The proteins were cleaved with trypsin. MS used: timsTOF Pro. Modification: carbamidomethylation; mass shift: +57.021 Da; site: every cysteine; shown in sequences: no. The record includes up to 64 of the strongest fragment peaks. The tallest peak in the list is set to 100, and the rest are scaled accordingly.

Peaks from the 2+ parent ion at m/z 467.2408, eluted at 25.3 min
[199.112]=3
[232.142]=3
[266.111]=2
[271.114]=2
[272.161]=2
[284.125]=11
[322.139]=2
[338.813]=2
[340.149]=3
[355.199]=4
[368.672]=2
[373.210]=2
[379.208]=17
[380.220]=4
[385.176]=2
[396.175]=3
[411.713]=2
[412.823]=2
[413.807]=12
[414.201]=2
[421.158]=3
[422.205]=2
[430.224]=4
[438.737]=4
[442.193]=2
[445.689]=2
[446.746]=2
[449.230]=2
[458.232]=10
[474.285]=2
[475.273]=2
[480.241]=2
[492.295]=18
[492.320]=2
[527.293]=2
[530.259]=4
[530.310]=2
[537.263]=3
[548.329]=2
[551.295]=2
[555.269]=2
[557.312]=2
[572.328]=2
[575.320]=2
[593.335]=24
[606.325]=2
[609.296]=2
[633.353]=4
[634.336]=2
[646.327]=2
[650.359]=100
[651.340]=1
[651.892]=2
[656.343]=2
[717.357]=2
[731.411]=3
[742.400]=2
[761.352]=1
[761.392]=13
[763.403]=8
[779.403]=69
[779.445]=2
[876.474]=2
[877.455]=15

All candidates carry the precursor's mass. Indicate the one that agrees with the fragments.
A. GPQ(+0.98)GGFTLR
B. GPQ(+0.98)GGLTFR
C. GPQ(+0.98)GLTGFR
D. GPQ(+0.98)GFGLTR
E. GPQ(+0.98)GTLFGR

Candidate E. Counting the matched b and y ions gives 6 for A, 6 for B, 8 for C, 6 for D and 11 for E.

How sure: 0.99
Peak labels: y2 at 232.142 | b3-H2O at 266.111 | int GTL at 272.161 | b3 at 284.125 | y3 at 379.208 | a5 at 414.201 | y8-NH3²⁺ at 430.224 | y8²⁺ at 438.737 | b5 at 442.193 | precursor-H2O²⁺ at 458.232 | y4-H2O at 474.285 | y4-NH3 at 475.273 | y4 at 492.295 | b6-H2O at 537.263 | b6 at 555.269 | y5-H2O at 575.320 | y5 at 593.335 | y6 at 650.359 | y7-H2O at 761.392 | y7 at 779.403 | y8 at 876.474